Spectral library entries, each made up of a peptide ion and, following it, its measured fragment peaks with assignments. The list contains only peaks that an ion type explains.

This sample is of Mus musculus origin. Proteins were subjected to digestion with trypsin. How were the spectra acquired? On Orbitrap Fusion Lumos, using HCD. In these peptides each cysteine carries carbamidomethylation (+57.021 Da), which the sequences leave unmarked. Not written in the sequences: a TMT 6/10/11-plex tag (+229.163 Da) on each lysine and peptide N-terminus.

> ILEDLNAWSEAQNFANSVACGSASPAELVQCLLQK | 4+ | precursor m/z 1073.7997
mz 998.572, h 100, id b7+
mz 504.334, h 52, id y2+
mz 376.276, h 50, id y1+
mz 700.408, h 50, id b4+
mz 1184.651, h 49, id b8+
mz 617.418, h 46, id y3+
mz 1018.591, h 45, id y6+
mz 927.534, h 44, id b6+
mz 159.091, h 43, id Imm-W
mz 1527.877, h 38, id y11+
mz 890.532, h 35, id y5+
mz 230.170, h 28, id tag ion
mz 813.492, h 27, id b5+
mz 1117.660, h 25, id y7+
mz 298.139, h 24, id int. PAE
mz 1471.764, h 18, id b11+
mz 730.502, h 17, id y4+
mz 1001.567, h 16, id y6-NH3+
mz 487.307, h 15, id y2-NH3+
mz 411.222, h 13, id int. PAEL
mz 343.254, h 12, id b1+
mz 385.171, h 11, id int. SPAE
mz 1230.739, h 11, id y8+
mz 1599.824, h 11, id b12+
mz 456.339, h 10, id b2+
mz 585.380, h 10, id b3+
mz 1400.733, h 10, id b10+
mz 1271.675, h 10, id b9+
mz 873.509, h 9, id y5-NH3+
mz 1156.656, h 8, id a8+
mz 1430.820, h 7, id y10+
mz 169.097, h 7, id int. PA
mz 120.081, h 6, id Imm-F
mz 243.107, h 6, id int. QN
Match probability: 99%

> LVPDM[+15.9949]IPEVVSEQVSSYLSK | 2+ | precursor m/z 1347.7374
mz 343.254, h 100, id b1+
mz 442.323, h 85, id b2+
mz 230.170, h 77, id tag ion
mz 654.402, h 48, id b4+
mz 1780.950, h 42, id y14+
mz 913.518, h 36, id y6+
mz 315.259, h 34, id a1+
mz 737.439, h 26, id b5-CH4SO+
mz 376.275, h 25, id y1+
mz 1356.721, h 24, id y10+
mz 850.524, h 23, id b6-CH4SO+
mz 414.328, h 22, id a2+
mz 463.308, h 22, id y2+
mz 801.438, h 20, id b5+
mz 1455.789, h 19, id y11+
mz 326.171, h 17, id int. PEV
mz 826.488, h 17, id y5+
mz 576.391, h 17, id y3+
mz 739.455, h 15, id y4+
mz 360.122, h 14, id int. PDM[+15.9949]
mz 1012.591, h 13, id y7+
mz 1315.741, h 12, id precursor-CH4SO++
mz 425.239, h 8, id int. PEVV
mz 473.206, h 7, id int. PDM[+15.9949]I
mz 1076.614, h 7, id b8-CH4SO+
mz 626.409, h 7, id a4+
mz 1269.695, h 6, id y9+
mz 1977.065, h 6, id y16-CH4SO+
mz 1239.686, h 5, id b9+
mz 227.102, h 4, id int. PE
Match probability: 99%

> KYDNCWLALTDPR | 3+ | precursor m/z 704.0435
mz 272.172, h 100, id y2+
mz 663.841, h 25, id b6++ 13C
mz 175.119, h 23, id y1+
mz 570.300, h 21, id b5++
mz 663.340, h 16, id b6++
mz 433.263, h 12, id b3++
mz 719.882, h 11, id b7++
mz 255.145, h 8, id y2-NH3+
mz 755.400, h 7, id b8++
mz 230.170, h 7, id tag ion
mz 159.092, h 4, id Imm-W
mz 865.518, h 4, id b3+
mz 1139.589, h 4, id b5+
mz 254.161, h 4, id y2-H2O+
mz 1111.595, h 3, id a5+
mz 979.561, h 3, id b4+
mz 587.428, h 3, id b1+
mz 158.092, h 3, id y1-NH3+
mz 1298.676, h 2, id a6+ 13C
mz 490.785, h 2, id b4++ 13C
mz 490.284, h 2, id b4++
mz 1297.672, h 2, id a6+
mz 185.128, h 2, id int. LA
mz 157.134, h 2, id int. LA-CO
mz 672.367, h 1, id y6+
mz 1325.669, h 1, id b6+
Match probability: 99%

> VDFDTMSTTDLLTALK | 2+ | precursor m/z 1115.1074
mz 230.170, h 100, id tag ion
mz 1342.603, h 96, id b10+
mz 706.361, h 94, id b4+
mz 376.276, h 75, id y1+
mz 444.266, h 69, id b2+
mz 661.445, h 44, id y4+
mz 807.409, h 40, id b5+
mz 938.449, h 36, id b6+
mz 560.397, h 34, id y3+
mz 1455.687, h 33, id b11+
mz 489.360, h 31, id y2+
mz 887.613, h 30, id y6+
mz 1025.481, h 28, id b7+
mz 329.239, h 26, id b1+
mz 774.529, h 25, id y5+
mz 301.244, h 19, id a1+
mz 1568.771, h 18, id b12+
mz 1291.766, h 18, id y10+
mz 1523.853, h 14, id y12+
mz 1651.812, h 13, id b13-H2O+
mz 591.334, h 12, id b3+
mz 1108.516, h 12, id b8-H2O+
mz 910.453, h 12, id a6+
mz 1007.471, h 11, id b7-H2O+
mz 1002.640, h 11, id y7+
mz 563.340, h 11, id a3+
mz 1669.820, h 11, id b13+
mz 1324.590, h 10, id b10-H2O+
mz 789.398, h 10, id b5-H2O+
mz 1103.688, h 10, id y8+
mz 1204.735, h 10, id y9+
mz 1126.526, h 10, id b8+
mz 1422.808, h 9, id y11+
mz 920.438, h 9, id b6-H2O+
mz 779.414, h 9, id a5+
mz 120.081, h 8, id Imm-F
mz 997.485, h 7, id a7+
mz 1900.974, h 7, id y15+
mz 1722.846, h 6, id b14-H2O+
mz 1227.575, h 6, id b9+
mz 1427.690, h 5, id a11+
mz 1540.777, h 5, id a12+
mz 1638.885, h 5, id y13+
mz 405.162, h 5, id int. STTD
mz 1785.947, h 4, id y14+
mz 1106.105, h 4, id precursor-H2O++
mz 1740.848, h 4, id b14+
mz 1098.533, h 4, id a8+
mz 985.613, h 3, id y7-NH3+
Match probability: 99%

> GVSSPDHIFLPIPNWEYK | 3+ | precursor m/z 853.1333
mz 772.404, h 100, id b6+
mz 455.235, h 86, id b7++
mz 1065.557, h 54, id y6+
mz 539.339, h 23, id y2+
mz 511.777, h 22, id b8++
mz 376.276, h 21, id y1+
mz 909.463, h 21, id b7+
mz 230.170, h 19, id tag ion
mz 1276.697, h 16, id y8+ 13C
mz 560.324, h 15, id b4+
mz 668.382, h 14, id y3+
mz 1275.694, h 14, id y8+
mz 585.312, h 13, id b9++
mz 212.103, h 10, id int. PN
mz 120.081, h 5, id Imm-F
mz 968.504, h 5, id y5+
mz 446.230, h 5, id b7-H2O++
mz 183.149, h 5, id int. LP-CO
mz 1022.547, h 4, id b8+
mz 1169.616, h 4, id b9+
mz 881.469, h 4, id a7+
mz 473.292, h 4, id b3+
mz 136.075, h 4, id Imm-Y
mz 527.225, h 4, id int. PNWE
mz 386.260, h 4, id b2+
mz 532.331, h 4, id a4+
mz 398.183, h 3, id int. PNW
mz 1178.642, h 3, id y7+
mz 1048.535, h 3, id y6-NH3+
mz 994.552, h 3, id a8+
mz 891.451, h 3, id b7-H2O+
mz 542.313, h 3, id b4-H2O+
mz 650.370, h 2, id y3-H2O+
mz 213.087, h 2, id int. PD
mz 287.192, h 2, id b1+
mz 211.144, h 2, id int. LP
mz 533.282, h 2, id y6++
mz 261.160, h 2, id int. IF
mz 350.147, h 2, id int. PDH
mz 159.091, h 2, id Imm-W
mz 1282.706, h 2, id b10+
mz 951.480, h 1, id y5-NH3+
mz 233.164, h 1, id int. IF-CO
mz 184.108, h 1, id int. PN-CO
mz 1142.631, h 1, id a9+ 13C
mz 576.306, h 1, id b9-H2O++
mz 1388.781, h 1, id y9+
mz 1141.621, h 1, id a9+
mz 1254.699, h 1, id a10+
mz 430.174, h 1, id int. NWE
mz 358.265, h 1, id a2+
mz 358.212, h 1, id int. FLP
mz 502.772, h 1, id b8-H2O++
Match probability: 99%